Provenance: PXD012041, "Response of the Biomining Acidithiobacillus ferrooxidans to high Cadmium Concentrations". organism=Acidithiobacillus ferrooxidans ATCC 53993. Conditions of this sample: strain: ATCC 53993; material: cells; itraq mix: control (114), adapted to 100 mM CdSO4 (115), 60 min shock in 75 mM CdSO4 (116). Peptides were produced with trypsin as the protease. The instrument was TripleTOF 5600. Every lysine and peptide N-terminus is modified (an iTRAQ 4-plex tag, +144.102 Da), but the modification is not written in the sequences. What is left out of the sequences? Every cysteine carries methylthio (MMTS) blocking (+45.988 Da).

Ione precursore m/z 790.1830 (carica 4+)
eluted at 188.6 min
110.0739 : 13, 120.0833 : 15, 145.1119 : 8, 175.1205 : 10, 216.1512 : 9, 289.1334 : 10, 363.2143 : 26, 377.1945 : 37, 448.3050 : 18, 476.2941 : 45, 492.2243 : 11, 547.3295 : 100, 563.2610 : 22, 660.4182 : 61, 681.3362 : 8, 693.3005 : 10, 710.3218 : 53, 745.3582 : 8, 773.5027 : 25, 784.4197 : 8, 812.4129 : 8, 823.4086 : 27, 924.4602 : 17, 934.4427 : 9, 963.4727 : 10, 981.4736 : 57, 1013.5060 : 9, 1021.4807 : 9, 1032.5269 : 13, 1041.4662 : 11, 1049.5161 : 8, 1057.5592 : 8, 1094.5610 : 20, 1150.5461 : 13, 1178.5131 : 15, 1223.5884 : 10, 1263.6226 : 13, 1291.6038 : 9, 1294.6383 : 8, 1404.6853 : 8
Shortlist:
- AFLALLIHNDRWPATAEIGTLFADAMR: 0.90
Elemental formula: C142[13C]3H225N38[15N]O38S | Precursor mass error: +11.5 ppm | Backbone bonds with an ion: 16 of 26 | From protein: ATP synthase subunit delta (atpH, B5ER45) | Position in protein: 76-102 | Species: Acidithiobacillus ferrooxidans | Residues whose order the peaks leave open: A1-F2, I7-T15, A25-M26
Labelled peaks:
- 110.0739: immonium H
- 120.0833: immonium F
- 175.1205: y1
- 289.1334: y2-NH3
- 363.2143: b2
- 377.1945: y3
- 448.3050: a3
- 476.2941: b3
- 492.2243: y4
- 547.3295: b4
- 563.2610: y5
- 660.4182: b5
- 693.3005: y6-NH3
- 710.3218: y6
- 773.5027: b6
- 823.4086: y7
- 924.4602: y8
- 963.4727: y9-H2O
- 981.4736: y9
- 1094.5610: y10
- 1223.5884: y11
- 1294.6383: y12